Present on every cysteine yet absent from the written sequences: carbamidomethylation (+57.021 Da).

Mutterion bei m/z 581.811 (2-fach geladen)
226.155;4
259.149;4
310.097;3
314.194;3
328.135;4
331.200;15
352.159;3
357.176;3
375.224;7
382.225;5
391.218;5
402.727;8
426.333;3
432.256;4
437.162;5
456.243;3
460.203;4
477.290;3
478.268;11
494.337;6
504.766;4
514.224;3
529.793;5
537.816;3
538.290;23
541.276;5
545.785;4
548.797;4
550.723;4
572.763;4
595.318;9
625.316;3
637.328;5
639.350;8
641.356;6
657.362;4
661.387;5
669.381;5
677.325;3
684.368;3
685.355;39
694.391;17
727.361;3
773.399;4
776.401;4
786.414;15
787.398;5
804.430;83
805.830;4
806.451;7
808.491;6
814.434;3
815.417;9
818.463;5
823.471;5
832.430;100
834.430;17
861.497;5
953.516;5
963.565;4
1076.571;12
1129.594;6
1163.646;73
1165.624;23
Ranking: {"RPHFFFPKS": "highly likely"}
Modified residues: none
Chemical formula: C58H79N15O11
Share of listed intensity explained: 43%
Bond coverage: 4 of 8
Protein match: Clusterin (CLU, P10909)
Position in protein: 215-223
Precursor neutral mass: 1161.607 Da
Termini: one end was not made by the enzyme
Fragment matches:
226.155;4 <unknown>
259.149;4 <unknown>
310.097;3 <unknown>
314.194;3 <unknown>
328.135;4 <unknown>
331.200;15 <y3>
352.159;3 <unknown>
357.176;3 <unknown>
375.224;7 <unknown>
382.225;5 <unknown>
391.218;5 <b3>
402.727;8 <unknown>
426.333;3 <unknown>
432.256;4 <unknown>
437.162;5 <unknown>
456.243;3 <b7-H2O++>
460.203;4 <unknown>
477.290;3 <unknown>
478.268;11 <y4>
494.337;6 <unknown>
504.766;4 <unknown>
514.224;3 <unknown>
529.793;5 <unknown>
537.816;3 <unknown>
538.290;23 <b4>
541.276;5 <unknown>
545.785;4 <unknown>
548.797;4 <unknown>
550.723;4 <unknown>
572.763;4 <unknown>
595.318;9 <unknown>
625.316;3 <unknown>
637.328;5 <unknown>
639.350;8 <unknown>
641.356;6 <unknown>
657.362;4 <a5>
661.387;5 <unknown>
669.381;5 <unknown>
677.325;3 <unknown>
684.368;3 <unknown>
685.355;39 <b5>
694.391;17 <unknown>
727.361;3 <unknown>
773.399;4 <unknown>
776.401;4 <unknown>
786.414;15 <unknown>
787.398;5 <unknown>
804.430;83 <a6>
805.830;4 <unknown>
806.451;7 <unknown>
808.491;6 <unknown>
814.434;3 <unknown>
815.417;9 <unknown>
818.463;5 <unknown>
823.471;5 <unknown>
832.430;100 <b6>
834.430;17 <unknown>
861.497;5 <unknown>
953.516;5 <unknown>
963.565;4 <unknown>
1076.571;12 <unknown>
1129.594;6 <unknown>
1163.646;73 <unknown>
1165.624;23 <unknown>

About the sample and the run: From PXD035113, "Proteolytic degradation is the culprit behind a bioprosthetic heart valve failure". Sample species: Homo sapiens. The digestion used trypsin. For these measurements the instrument was maXis.